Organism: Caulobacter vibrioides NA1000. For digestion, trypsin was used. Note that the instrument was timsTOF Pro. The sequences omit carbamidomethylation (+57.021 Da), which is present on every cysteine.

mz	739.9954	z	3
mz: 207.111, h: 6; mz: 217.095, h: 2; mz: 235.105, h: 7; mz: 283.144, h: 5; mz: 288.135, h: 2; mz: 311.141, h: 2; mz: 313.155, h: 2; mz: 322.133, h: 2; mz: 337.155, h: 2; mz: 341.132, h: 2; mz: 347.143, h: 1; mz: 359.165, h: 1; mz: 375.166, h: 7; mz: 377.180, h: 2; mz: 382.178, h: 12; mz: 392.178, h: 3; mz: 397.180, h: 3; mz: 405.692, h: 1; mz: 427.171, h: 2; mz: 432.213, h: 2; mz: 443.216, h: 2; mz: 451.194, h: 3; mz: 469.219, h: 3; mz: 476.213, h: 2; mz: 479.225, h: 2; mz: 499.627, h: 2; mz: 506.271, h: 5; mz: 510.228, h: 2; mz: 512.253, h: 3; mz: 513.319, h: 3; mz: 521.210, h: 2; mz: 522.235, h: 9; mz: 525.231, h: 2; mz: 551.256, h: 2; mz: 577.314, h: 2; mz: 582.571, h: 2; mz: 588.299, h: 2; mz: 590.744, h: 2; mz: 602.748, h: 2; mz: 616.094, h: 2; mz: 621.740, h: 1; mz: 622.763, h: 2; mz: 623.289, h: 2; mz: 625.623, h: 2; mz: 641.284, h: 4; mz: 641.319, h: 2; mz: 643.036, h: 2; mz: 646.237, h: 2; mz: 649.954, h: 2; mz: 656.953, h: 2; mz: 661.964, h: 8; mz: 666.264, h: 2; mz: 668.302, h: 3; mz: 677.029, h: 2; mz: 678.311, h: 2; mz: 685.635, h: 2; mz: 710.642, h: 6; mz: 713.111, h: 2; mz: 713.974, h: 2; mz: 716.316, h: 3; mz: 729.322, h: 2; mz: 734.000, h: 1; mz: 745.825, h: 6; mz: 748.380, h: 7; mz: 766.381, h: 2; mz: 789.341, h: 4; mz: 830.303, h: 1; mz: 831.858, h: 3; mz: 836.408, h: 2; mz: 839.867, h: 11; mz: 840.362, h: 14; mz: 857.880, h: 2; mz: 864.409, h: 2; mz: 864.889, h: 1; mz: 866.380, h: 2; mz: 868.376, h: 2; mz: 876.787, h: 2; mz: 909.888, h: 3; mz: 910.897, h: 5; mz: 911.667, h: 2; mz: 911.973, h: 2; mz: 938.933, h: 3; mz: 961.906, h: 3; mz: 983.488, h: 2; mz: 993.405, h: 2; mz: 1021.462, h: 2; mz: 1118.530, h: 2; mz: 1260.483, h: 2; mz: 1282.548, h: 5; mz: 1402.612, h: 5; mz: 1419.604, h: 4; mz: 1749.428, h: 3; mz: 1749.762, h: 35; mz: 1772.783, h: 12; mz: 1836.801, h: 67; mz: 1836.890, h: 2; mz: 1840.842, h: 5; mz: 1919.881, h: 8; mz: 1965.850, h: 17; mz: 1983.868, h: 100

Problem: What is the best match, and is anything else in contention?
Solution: AYFSATSAHTCTGDGNAM(ox)ALR
Estimated probability: 0.99

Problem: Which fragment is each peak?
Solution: 506.271 -> y4, 577.314 -> y5, 748.380 -> y7, 432.213 -> y8++, 1021.462 -> y10, 1282.548 -> y12, 1419.604 -> y13, 745.825 -> y14++, 789.341 -> y15++, 839.867 -> y16++, 1749.762 -> y17, 1836.801 -> y18, 1983.868 -> y19, 716.316 -> y20+++, 235.105 -> b2, 382.178 -> b3, 641.284 -> b6, 1402.612 -> y13-NH3, 866.380 -> y17-H2O++, 909.888 -> y18-H2O++, 1965.850 -> y19-H2O, 217.095 -> b2-H2O, 451.194 -> b4-H2O, 522.235 -> b5-H2O, 623.289 -> b6-H2O, 510.228 -> b10-H2O++, 207.111 -> a2, 734.000 -> parent-H2O+++, 283.144 -> int(YF-CO), 311.141 -> int(YF), 397.180 -> int(TSAH), 840.362 -> y16++ iso1